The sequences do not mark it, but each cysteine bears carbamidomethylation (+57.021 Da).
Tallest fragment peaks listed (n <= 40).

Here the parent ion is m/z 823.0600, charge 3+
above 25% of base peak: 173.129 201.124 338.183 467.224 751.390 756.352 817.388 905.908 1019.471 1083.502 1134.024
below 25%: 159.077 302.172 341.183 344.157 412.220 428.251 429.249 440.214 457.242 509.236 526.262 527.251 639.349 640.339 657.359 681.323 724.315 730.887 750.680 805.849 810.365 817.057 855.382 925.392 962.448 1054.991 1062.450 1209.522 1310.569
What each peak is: {"y2": 338.183, "y3": 467.224, "y5": 681.323, "y6": 810.365, "y7": 925.392, "y8": 1062.450, "y9": 1209.522, "y10": 1310.569, "y11 2+": 724.315, "y12 2+": 805.849, "y13 2+": 855.382, "y14 2+": 905.908, "y15 2+": 962.448, "y16 2+": 1019.471, "y17 2+": 1054.991, "y18 2+": 1083.502, "y19 2+": 1134.024, "y19 3+": 756.352, "b2": 201.124, "b3": 302.172, "b7": 657.359, "b4-H2O": 341.183, "b5-H2O": 412.220, "b6-H2O": 526.262, "b6-NH3": 527.251, "b7-H2O": 639.349, "a2": 173.129, "parent-H2O 3+": 817.057, "parent-NH3 3+": 817.388, "int TG": 159.077, "int TGAN": 344.157, "int NITV": 428.251}
Likeliest peptide: SLTGANITVYHTFHDEVDEYR
Match probability: 99%
PTMs: none | Calculated monoisotopic mass: 2466.1452 Da | Mass error: +5.3 ppm | Intensity explained: 88% | Bond coverage: 17 of 20 | Taxon: Homo sapiens | Observed mass: 2466.158 Da | Order not fixed by the main ion series: S1-L2, V17-D18, Y20-R21

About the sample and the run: The analysed material came from Homo sapiens. MS/MS fragmentation: HCD.